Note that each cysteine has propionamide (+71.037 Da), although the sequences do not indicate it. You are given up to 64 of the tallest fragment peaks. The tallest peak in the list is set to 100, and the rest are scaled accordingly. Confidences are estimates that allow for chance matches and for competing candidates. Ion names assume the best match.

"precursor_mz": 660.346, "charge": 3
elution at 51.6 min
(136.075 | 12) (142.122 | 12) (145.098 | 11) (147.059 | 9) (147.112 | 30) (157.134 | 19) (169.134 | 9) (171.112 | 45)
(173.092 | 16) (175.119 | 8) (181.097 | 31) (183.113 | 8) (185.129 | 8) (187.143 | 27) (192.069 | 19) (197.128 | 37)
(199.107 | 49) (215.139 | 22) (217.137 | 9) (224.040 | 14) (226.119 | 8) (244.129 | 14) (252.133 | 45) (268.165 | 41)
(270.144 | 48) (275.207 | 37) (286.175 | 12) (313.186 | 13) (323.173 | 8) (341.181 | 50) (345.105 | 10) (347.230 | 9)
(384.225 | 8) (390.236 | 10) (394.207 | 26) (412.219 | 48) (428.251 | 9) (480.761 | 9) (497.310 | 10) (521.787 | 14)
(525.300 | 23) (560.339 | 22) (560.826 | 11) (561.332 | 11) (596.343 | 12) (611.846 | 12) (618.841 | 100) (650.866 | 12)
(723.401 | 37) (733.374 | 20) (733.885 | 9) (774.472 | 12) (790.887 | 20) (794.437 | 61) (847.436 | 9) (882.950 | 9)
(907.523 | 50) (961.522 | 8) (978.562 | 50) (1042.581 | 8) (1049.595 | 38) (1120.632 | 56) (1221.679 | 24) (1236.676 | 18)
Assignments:
* 147.112 = y1
* 187.143 = a2
* 197.128 = b2-H2O
* 215.139 = b2
* 268.165 = b3-H2O
* 286.175 = b3
* 345.105 = int. DGGD
* 347.230 = y3
* 521.787 = y10++
* 618.841 = y12++
* 733.374 = y15++
* 774.472 = y8
* 790.887 = y16++
* 847.436 = y17++
* 882.950 = y18++
* 1042.581 = y10
* 1236.676 = y12
Assignment: ITALDGGDPPHMGTVGLSIK
P(correct): 90%
Runners-up: n/a
Formula: C86H143N23O28S; Theoretical neutral mass: 1978.0194 Da; Matched intensity: 27%; Bonds covered: 9 of 19; Organism: Mus musculus; Observed mass: 1978.016 Da

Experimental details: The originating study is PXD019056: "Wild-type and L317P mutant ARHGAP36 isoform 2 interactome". organism=Mus musculus. Sample conditions: strain: NIH-3T3; material: fibroblast cells; treatment: retroviral transduction of ARHGAP36-LAP; time: 24 hours after transduction; medium: DMEM with 10% calf serum; extract: LAP tandem affinity purification (anti-GFP and S-protein beads), on-bead digest. Proteolysis: trypsin.